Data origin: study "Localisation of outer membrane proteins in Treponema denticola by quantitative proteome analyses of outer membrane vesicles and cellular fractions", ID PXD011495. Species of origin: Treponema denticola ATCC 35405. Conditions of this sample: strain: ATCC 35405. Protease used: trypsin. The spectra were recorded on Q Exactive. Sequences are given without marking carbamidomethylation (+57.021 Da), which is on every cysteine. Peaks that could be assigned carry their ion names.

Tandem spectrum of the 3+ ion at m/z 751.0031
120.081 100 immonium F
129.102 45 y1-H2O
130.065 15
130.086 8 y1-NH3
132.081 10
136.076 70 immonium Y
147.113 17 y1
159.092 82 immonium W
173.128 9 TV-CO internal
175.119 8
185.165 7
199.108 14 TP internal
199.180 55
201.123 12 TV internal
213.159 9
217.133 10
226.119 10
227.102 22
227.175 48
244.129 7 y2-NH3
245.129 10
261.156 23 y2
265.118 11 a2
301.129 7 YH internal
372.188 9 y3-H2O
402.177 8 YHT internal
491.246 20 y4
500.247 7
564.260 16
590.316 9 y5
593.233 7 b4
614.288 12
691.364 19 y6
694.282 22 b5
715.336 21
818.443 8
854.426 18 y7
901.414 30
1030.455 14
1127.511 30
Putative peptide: YEYHTPADSFWYTVTENK
Probability correct: 90%
Modified residues: none
Chemical formula: C105H139N23O33
Calculated monoisotopic mass: 2249.9906 Da
Error: -1.4 ppm
Matched intensity: 60%
Source protein: YD repeat protein (TDE_1558, Q73MF0)
Organism: Treponema denticola
Neutral mass: 2249.987 Da